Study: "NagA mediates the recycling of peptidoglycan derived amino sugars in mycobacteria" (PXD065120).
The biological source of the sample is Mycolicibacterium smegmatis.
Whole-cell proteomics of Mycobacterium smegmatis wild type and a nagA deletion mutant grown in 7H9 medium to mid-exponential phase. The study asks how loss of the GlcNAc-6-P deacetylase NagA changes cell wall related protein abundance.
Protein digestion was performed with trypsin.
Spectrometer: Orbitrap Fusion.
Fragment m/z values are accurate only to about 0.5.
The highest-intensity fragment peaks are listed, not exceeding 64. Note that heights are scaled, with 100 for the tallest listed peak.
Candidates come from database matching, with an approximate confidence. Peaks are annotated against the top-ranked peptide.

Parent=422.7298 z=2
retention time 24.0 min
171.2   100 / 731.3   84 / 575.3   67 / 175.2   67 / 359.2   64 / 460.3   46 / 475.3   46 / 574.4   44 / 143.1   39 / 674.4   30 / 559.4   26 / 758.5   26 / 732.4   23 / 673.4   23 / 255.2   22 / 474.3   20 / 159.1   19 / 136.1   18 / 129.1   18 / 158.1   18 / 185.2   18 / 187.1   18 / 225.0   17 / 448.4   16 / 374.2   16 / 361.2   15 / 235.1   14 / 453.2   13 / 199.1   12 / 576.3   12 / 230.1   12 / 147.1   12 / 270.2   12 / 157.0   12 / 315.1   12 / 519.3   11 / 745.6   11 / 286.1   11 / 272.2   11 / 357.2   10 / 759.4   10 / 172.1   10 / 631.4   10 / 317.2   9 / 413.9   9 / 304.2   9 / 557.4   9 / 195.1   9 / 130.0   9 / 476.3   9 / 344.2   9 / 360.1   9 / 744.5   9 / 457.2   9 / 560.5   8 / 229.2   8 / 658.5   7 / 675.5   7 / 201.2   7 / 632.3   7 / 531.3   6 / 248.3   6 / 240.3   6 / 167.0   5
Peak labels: b2+ = 171.2, y7+ = 731.3, y5+ = 575.3, y1+ = 175.2, y3+ = 359.2, a2+ = 143.1, y6+ = 674.4, y7+ 13C = 732.4, y2-NH3+ = 255.2, y4+ = 474.3, y5+ 13C = 576.3, b3+ = 270.2, y2+ = 272.2, precursor-H2O++ = 413.9, y3+ 13C = 360.1, y4-NH3+ = 457.2, y6+ 13C = 675.5
Likeliest peptide: IGVTDSPR
Estimated probability: 0.99
Runners-up: nothing close
Modified residues: none
Theoretical neutral mass: 843.4450 Da
Mass error: +0.0 ppm
Share of listed intensity explained: 46%
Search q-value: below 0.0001
Source protein: ATP-binding protein (MSMEG_1934, A0QTR2)
Observed mass: 843.445 Da
Order not fixed by the main ion series: none